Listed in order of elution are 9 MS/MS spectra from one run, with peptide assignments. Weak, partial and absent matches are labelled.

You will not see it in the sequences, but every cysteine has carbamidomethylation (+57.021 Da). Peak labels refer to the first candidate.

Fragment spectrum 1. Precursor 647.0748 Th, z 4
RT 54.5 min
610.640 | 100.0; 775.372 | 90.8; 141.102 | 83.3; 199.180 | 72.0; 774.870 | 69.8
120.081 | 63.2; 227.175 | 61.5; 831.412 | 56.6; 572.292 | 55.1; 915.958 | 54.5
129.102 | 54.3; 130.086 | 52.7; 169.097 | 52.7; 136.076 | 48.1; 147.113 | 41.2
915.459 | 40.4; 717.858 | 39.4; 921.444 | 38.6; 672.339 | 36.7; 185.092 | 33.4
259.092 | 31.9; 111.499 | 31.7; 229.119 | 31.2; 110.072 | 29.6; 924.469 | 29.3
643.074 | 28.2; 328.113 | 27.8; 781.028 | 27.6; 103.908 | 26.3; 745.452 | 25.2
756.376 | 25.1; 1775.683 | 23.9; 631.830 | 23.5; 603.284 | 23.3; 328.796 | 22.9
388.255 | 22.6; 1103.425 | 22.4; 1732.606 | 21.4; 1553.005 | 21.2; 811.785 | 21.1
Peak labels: 147.113: y1; 388.255: y4; 774.870: y14^2; 831.412: y15^2; 915.459: y17^2; 610.640: y17^3; 227.175: b2; 572.292: b5; 756.376: b7; 924.469: b9; 129.102: y1-18; 130.086: y1-17; 199.180: a2; 775.372: y14^2 13C; 915.958: y17^2 13C
Plausible peptides:
- LLEESPSPALDSEIREQMGDAAVK: 0.90

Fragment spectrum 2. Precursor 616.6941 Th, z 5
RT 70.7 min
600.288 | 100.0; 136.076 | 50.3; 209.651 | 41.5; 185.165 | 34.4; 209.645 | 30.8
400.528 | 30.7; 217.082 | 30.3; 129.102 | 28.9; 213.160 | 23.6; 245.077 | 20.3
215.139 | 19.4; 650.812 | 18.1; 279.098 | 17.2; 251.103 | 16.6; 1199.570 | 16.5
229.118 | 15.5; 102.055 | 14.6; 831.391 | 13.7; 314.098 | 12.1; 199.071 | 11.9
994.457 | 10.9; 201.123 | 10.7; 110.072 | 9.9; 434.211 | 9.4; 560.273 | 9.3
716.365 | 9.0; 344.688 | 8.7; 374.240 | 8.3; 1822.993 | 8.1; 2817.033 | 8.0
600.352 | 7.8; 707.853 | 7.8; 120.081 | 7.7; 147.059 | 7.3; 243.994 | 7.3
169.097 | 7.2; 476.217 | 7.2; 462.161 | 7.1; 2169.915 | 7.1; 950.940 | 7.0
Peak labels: 374.240: y3; 1199.570: y10; 600.288: y10^2; 400.528: y10^3; 650.812: y11^2; 434.211: y11^3; 213.160: b2; 560.273: b5; 716.365: b7; 831.391: b8; 994.457: b9; 129.102: y1-18; 185.165: a2; 169.097: int. PA; 199.071: int. ES-18; 201.123: int. ID-28; 215.139: int. LT; 217.082: int. ES; 229.118: int. ID; 245.077: int. DE; 251.103: int. DY-28; 279.098: int. DY; 102.055: imm E; 110.072: imm H; 120.081: imm F; 136.076: imm Y
Plausible peptides:
- VLEAM(+15.99)GVDYIDESEVLTPADEEFHLNK: 0.90

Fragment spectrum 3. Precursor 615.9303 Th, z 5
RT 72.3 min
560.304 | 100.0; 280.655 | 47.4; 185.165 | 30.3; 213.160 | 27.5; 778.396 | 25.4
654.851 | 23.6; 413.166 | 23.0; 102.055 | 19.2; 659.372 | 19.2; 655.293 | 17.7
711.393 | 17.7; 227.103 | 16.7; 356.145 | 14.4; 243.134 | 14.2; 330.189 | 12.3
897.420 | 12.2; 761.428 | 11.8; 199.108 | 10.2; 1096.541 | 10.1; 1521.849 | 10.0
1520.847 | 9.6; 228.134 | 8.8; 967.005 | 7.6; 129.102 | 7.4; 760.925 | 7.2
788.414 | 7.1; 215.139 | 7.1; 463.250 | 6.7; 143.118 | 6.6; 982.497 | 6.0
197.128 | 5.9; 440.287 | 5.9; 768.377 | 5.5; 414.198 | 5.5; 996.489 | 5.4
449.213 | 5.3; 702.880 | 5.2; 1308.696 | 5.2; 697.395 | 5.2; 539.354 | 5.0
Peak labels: 463.250: y4; 560.304: y5; 280.655: y5^2; 659.372: y6; 330.189: y6^2; 788.414: y7; 778.396: y14^2; 213.160: b2; 440.287: b4; 539.354: b5; 1308.696: b12; 654.851: b12^2; 711.393: b13^2; 1520.847: b14; 760.925: b14^2; 967.005: b18^2; 129.102: y1-18; 702.880: b13-17^2; 185.165: a2; 197.128: int. PV; 199.108: int. PE-28; 215.139: int. EI-28; 227.103: int. PE; 228.134: int. LN; 243.134: int. EI; 356.145: int. PEE; 413.166: int. PEEG; 414.198: int. PSQT; 655.293: int. PEEGIE; 102.055: imm E; 761.428: b14^2 13C; 1521.849: b14 13C
Plausible peptides:
- LVLNVGYSHPVEIVPEEGIEIEVPSQTK: 0.90

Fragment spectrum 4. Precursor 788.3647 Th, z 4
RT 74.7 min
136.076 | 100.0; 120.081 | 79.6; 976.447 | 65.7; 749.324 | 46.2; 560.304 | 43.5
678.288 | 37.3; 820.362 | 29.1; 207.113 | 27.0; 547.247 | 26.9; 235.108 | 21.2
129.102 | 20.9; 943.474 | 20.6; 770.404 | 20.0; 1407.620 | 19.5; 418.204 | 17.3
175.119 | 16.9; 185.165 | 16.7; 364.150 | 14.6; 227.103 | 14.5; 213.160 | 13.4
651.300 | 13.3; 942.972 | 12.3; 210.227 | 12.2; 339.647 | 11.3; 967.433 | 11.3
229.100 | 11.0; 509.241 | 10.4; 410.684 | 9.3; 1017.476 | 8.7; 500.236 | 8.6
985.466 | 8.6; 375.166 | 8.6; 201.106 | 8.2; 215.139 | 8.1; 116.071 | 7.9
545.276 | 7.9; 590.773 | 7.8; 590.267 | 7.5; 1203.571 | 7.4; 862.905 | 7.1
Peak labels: 175.119: y1; 418.204: y3; 547.247: y4; 678.288: y5; 339.647: y5^2; 749.324: y6; 375.166: y6^2; 820.362: y7; 410.684: y7^2; 967.433: y8; 1407.620: y12; 976.447: y17^2; 651.300: y17^3; 201.106: int. PM-28; 227.103: int. PE; 229.100: int. PM; 545.276: int. PMTSK; 120.081: imm F; 136.076: imm Y
Plausible peptides:
- IGCM(+15.99)IAATTTYPMTSKPEDVFAAMENER: 0.90

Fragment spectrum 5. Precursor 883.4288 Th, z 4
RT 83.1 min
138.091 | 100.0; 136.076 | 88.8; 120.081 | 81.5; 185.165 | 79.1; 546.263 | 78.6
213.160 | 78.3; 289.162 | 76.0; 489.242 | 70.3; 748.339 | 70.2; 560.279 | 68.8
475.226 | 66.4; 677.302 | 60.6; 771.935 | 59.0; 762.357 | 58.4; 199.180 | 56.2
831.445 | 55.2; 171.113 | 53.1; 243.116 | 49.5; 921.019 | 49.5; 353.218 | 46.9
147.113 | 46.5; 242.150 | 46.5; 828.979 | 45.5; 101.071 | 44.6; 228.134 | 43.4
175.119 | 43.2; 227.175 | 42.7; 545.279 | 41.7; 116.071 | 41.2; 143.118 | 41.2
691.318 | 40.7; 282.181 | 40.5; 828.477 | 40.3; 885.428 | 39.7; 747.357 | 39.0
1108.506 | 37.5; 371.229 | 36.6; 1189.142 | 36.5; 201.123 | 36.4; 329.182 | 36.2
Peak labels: 175.119: y1; 289.162: y3; 545.279: y6; 213.160: b2; 371.229: b4; 282.181: b3-18; 353.218: b4-18; 185.165: a2; 242.150: int. GLA; 101.071: imm Q
Plausible peptides:
- IVSALTSGEGADLVCEM(+15.99)SGHPSAIAQGLAM(+15.99)AANGGR: 0.50

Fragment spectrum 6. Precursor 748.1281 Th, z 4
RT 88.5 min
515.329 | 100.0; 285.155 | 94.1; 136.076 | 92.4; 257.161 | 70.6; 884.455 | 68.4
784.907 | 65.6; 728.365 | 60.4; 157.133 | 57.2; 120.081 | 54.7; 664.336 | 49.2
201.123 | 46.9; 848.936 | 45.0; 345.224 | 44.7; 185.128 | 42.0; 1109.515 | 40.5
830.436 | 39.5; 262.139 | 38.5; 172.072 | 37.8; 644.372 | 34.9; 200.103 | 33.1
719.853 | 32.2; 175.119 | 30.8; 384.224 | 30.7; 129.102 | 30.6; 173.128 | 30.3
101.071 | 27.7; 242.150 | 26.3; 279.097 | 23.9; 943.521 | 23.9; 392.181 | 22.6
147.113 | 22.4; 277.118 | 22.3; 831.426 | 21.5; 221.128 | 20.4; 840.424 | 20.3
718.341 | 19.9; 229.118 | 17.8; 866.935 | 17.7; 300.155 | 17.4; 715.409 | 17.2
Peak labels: 147.113: y1; 262.139: y2; 664.336: y12^2; 728.365: y13^2; 784.907: y14^2; 848.936: y15^2; 884.455: y16^2; 185.128: b2; 718.341: b6; 831.426: b7; 1109.515: b9; 129.102: y1-18; 719.853: y13-17^2; 840.424: y15-17^2; 157.133: a2; 172.072: int. NG; 200.103: int. AQ; 201.123: int. DL-28; 229.118: int. DL; 242.150: int. QI; 277.118: int. FE; 279.097: int. YD; 285.155: int. NGL; 300.155: int. DLA; 392.181: int. LYD; 101.071: imm Q; 120.081: imm F; 136.076: imm Y
Plausible peptides:
- ALEQFELYDLAQIQSPVHVFNGLDDK: 0.90

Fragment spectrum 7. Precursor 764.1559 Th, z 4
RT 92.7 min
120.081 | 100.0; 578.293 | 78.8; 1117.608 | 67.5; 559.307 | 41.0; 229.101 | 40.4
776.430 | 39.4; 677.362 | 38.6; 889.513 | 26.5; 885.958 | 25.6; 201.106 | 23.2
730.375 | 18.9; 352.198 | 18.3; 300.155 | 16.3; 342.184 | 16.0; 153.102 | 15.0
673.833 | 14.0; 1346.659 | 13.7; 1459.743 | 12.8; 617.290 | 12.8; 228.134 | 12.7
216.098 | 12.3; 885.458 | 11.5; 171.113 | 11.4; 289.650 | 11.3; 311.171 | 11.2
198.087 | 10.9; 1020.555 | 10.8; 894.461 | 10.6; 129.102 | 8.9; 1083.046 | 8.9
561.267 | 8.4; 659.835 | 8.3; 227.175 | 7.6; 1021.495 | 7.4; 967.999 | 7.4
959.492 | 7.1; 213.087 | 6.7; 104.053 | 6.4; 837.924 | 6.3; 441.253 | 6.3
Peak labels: 171.113: b2; 300.155: b3; 1021.495: b9; 617.290: b11^2; 1346.659: b12; 673.833: b12^2; 1459.743: b13; 730.375: b13^2; 894.461: b16^2; 967.999: b17^2; 153.102: b2-18; 885.458: b16-18^2; 959.492: b17-17^2; 104.053: imm M; 120.081: imm F
Plausible peptides:
- LGELVDEHQPDIIINTFPM(+15.99)IVVPEYR: 0.85

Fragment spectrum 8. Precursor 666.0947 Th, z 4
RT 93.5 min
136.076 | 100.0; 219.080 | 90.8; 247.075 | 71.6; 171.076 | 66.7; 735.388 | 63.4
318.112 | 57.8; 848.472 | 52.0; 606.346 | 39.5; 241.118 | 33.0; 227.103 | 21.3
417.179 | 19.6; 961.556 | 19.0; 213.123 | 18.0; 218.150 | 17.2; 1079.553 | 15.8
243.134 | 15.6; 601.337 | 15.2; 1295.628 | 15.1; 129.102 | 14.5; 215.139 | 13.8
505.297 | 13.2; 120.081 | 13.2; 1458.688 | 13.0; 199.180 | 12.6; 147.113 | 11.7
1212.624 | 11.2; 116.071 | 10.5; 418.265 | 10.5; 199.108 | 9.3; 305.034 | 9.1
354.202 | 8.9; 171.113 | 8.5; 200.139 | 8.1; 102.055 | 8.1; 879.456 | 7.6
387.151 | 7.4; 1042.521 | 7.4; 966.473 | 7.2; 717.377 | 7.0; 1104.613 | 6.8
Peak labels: 147.113: y1; 218.150: y2; 418.265: y4; 505.297: y5; 606.346: y6; 735.388: y7; 848.472: y8; 961.556: y9; 247.075: b2; 318.112: b3; 417.179: b4; 966.473: b9; 1079.553: b10; 1295.628: b12; 1458.688: b13; 129.102: y1-18; 200.139: y2-18; 717.377: y7-18; 219.080: a2; 171.113: int. AV; 215.139: int. IT; 243.134: int. EI; 102.055: imm E; 136.076: imm Y
Plausible peptides:
- DMAVLADHLITDYP(+15.99)EILETSSIAK: 0.99

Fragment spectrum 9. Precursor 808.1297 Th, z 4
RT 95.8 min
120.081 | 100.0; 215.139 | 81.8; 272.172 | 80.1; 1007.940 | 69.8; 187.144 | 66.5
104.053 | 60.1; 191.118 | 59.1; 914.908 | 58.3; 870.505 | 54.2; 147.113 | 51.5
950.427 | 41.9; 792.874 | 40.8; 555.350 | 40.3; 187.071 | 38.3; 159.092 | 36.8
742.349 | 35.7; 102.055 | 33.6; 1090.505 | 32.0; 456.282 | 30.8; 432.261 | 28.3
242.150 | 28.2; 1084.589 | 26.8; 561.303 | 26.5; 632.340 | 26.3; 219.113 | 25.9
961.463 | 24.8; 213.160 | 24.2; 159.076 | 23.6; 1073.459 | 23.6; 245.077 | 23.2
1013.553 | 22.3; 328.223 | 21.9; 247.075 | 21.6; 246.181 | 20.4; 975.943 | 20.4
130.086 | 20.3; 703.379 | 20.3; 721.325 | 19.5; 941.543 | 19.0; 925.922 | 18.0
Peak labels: 272.172: y2; 742.349: y12^2; 792.874: y13^2; 914.908: y15^2; 950.427: y16^2; 1007.940: y17^2; 1073.459: y18^2; 215.139: b2; 328.223: b3; 456.282: b4; 555.350: b5; 1013.553: b9; 1084.589: b10; 975.943: y17-64^2; 187.144: a2; 159.076: int. DA-28; 187.071: int. DA; 242.150: int. LQ; 245.077: int. ED; 247.075: int. MD; 102.055: imm E; 104.053: imm M; 120.081: imm F
Plausible peptides:
- TLLQVTLEDAMDADETFEM(+15.99)LM(+15.99)GDKVEPR: 0.90

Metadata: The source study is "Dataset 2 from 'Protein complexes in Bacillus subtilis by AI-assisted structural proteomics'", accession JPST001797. Sample source (organism): Bacillus subtilis subsp. subtilis str. 168. The sample: strain: 168; material: cell debris (insoluble fraction); treatment: in-cell crosslinking with DSSO; fraction: SCX 1, SEC 6. The protein sample was treated with trypsin for digestion. For these measurements the instrument was Q Exactive HF.